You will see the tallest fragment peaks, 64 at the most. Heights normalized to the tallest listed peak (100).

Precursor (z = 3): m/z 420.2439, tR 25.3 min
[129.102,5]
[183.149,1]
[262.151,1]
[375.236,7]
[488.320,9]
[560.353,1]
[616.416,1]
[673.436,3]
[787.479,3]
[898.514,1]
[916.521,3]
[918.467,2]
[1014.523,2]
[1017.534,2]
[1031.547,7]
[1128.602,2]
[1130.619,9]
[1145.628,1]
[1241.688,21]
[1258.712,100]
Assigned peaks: y3+ = 375.236 | y4+ = 488.320 | y5+ = 616.416 | y6+ = 673.436 | y7+ = 787.479 | y8+ = 916.521 | y9+ = 1031.547 | y10+ = 1130.619 | y8-H2O+ = 898.514 | y9-NH3+ = 1014.523 | precursor+ = 1258.712
Matches: {"KVDENGKISRL": "very high"}
Mods: none; Molecular formula: C53H95N17O18; Theoretical neutral mass: 1257.7041 Da; Error: +4.6 ppm; Explained intensity: 80%; Cleavages seen: 8 of 10; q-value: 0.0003; Protein: Ubiquitin-ribosomal protein eS31 fusion protein (RPS27A, P62979); Order taken from the database: S9-L11

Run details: Sample: Homo sapiens. Sample conditions: run type: fraction series; strain: SK-N-MC expressing HLA-A*02:01; material: cells; health: Ewing sarcoma; treatment: untreated; extract: HLA class I peptides (bb7.2 immunoprecipitation); fraction: 3. The spectra come from peptides that were not subjected to protease digestion. The instrument used was Orbitrap Fusion.